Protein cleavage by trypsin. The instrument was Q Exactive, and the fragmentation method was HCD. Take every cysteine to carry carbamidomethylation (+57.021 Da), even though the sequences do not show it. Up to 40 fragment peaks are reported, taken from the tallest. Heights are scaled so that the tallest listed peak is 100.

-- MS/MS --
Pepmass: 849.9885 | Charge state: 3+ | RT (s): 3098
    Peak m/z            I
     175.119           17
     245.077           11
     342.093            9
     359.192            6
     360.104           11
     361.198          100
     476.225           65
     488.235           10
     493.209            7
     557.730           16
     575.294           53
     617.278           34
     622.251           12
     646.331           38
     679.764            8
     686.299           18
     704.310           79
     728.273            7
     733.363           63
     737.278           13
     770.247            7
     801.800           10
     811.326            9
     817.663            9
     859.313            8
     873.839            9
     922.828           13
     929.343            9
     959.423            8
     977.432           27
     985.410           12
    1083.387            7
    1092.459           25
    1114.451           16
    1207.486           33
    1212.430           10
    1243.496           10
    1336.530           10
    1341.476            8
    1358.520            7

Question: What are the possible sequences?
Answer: KTEEESPS[+79.9663]DEEDDEDSAVDWR, probability 98%

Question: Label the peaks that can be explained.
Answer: 175.119: y1, 245.077: int. DE, 342.093: int. EDD-H2O, 359.192: b3, 360.104: int. EDD, 361.198: y2, 476.225: y3, 488.235: b4, 493.209: b9-H3PO4++, 557.730: b10-H3PO4++, 575.294: y4, 617.278: b5, 622.251: b11-H3PO4++, 646.331: y5, 679.764: b12-H3PO4++, 686.299: b6-H2O, 704.310: b6, 733.363: y6, 737.278: b13-H3PO4++, 801.800: b14-H3PO4++, 859.313: b15-H3PO4++, 873.839: y15-H3PO4++, 922.828: y15++, 959.423: y8-H2O, 977.432: y8, 985.410: b9-H3PO4, 1083.387: b9, 1092.459: y9, 1114.451: b10-H3PO4, 1207.486: y10, 1212.430: b10, 1243.496: b11-H3PO4, 1336.530: y11, 1341.476: b11, 1358.520: b12-H3PO4

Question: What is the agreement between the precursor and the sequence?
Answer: The calculated value is m/z 849.9888, and the resulting error is -0.4 ppm.